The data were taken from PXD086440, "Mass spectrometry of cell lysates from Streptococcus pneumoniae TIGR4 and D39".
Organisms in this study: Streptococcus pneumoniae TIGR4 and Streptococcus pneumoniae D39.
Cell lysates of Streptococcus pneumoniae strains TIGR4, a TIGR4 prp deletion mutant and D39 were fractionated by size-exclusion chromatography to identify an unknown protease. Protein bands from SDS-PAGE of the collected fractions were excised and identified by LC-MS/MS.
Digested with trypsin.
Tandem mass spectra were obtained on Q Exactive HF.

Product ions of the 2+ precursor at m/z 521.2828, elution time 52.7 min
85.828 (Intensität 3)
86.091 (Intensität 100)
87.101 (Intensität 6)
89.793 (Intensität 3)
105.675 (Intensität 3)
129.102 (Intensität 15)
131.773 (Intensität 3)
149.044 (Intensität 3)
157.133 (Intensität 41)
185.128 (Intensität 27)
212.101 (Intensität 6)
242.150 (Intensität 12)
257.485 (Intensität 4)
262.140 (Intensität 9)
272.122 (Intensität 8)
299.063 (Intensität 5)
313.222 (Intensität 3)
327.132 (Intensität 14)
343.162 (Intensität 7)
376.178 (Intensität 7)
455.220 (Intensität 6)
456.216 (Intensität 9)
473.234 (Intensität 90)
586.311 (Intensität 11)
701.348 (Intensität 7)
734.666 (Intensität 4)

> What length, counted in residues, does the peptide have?
10 amino acid residues.

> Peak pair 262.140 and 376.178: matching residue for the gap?
The observed gap, 114.038, agrees with the residue mass of asparagine (N), 114.043.

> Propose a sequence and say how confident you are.
1) IAGVDIPNDK (near certain, 99%)

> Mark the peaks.
y2: 262.140
y3: 376.178
y4: 473.234
y6: 701.348
b2: 185.128
b3: 242.150
y1-H2O: 129.102
y4-H2O: 455.220
a2: 157.133
internal PN: 212.101
internal GVD: 272.122
internal PND: 327.132
internal AGVD: 343.162

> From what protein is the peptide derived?
Small ribosomal subunit protein uS13 (rpsM, Q04ML3, Streptococcus pneumoniae), residues 4 to 13.

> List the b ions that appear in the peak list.
b2 and b3.

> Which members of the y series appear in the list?
y2, y3, y4 and y6.

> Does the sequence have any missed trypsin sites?
It has none.